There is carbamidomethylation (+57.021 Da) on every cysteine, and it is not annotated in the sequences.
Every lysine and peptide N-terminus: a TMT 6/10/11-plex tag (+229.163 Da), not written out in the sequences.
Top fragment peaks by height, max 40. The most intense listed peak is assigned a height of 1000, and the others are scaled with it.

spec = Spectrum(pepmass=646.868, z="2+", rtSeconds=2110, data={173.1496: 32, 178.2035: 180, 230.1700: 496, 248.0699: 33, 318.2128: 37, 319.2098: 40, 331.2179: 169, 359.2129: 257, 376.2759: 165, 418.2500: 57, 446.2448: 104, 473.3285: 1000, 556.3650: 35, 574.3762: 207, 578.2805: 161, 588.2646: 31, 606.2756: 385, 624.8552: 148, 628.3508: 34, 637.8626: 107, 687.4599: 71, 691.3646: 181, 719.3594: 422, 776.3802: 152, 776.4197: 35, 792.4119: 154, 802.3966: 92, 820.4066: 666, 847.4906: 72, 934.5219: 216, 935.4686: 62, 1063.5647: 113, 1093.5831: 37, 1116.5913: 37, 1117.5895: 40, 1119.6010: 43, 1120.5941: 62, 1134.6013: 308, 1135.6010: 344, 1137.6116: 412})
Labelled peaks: 376.28: y1, 473.33: y2, 574.38: y3, 687.46: y4, 847.49: y5, 934.52: y6, 359.21: b1, 446.24: b2, 606.28: b3, 719.36: b4, 820.41: b5, 556.37: y3-H2O, 588.26: b3-H2O, 802.40: b5-H2O, 331.22: a1, 418.25: a2, 578.28: a3, 691.36: a4, 792.41: a5, 637.86: prec-H2O^2+, 248.07: int. SC, 230.17: tag ion
Peptide call: ESCLTPK
Confidence: 99%
Chemical formula: C50[13C]8H99N11[15N]2O17S
Calculated monoisotopic mass: 1291.7212 Da
Cleavages seen: 6 of 6
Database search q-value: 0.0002
Species: Mus musculus
Precursor neutral mass: 1291.721 Da

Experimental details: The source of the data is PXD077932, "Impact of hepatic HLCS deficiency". Sample organism: Mus musculus. Conditions of this sample: run type: fraction series; material: liver; genotype: Hlcs floxed; time: 24 h fasted; tmt mix: eGFP-injected control and iCre-injected Hlcs liver knockout; fraction: 13. Protease for the digest: trypsin. How were the spectra acquired? On Orbitrap Fusion Lumos, using HCD.